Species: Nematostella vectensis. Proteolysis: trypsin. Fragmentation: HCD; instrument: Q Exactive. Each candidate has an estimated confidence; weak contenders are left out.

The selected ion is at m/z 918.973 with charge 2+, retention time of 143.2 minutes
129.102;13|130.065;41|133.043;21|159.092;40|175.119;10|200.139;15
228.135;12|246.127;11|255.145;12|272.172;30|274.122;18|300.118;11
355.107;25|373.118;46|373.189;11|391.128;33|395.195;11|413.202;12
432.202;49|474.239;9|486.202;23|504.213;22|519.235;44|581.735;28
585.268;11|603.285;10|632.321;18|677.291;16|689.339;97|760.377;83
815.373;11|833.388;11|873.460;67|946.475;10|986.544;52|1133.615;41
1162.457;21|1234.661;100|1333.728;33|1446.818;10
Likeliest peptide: ETC(+57.02)LVTFLLAGISC(+57.02)PR
ID confidence: 99%
Other possibilities: none
Mods: carbamidomethylation on C3 and carbamidomethylation on C14; Chemical formula: C80H133N21O24S2; Bonds covered: 13 of 15; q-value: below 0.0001; Taxon: Nematostella vectensis; Residues whose order the peaks leave open: E1-C3
Explained peaks:
y11: 1234.66
y6: 689.34
y7: 760.38
y8: 873.46
y9: 986.54
y3: 432.20
b3-H2O: 373.12
y4: 519.24
y10: 1133.62
b3: 391.13
y12: 1333.73
y2: 272.17
b4-H2O: 486.20
b4: 504.21
immonium C(cam): 133.04
y5: 632.32
int(C(+57.02)L): 274.12
y2-NH3: 255.15
b5-H2O: 585.27
b7-H2O: 833.39
int(C(+57.02)L-CO): 246.13
int(C(+57.02)LV): 373.19
b8-H2O: 946.48
y1: 175.12
b5: 603.29
y13: 1446.82
int(TC(+57.02)LV): 474.24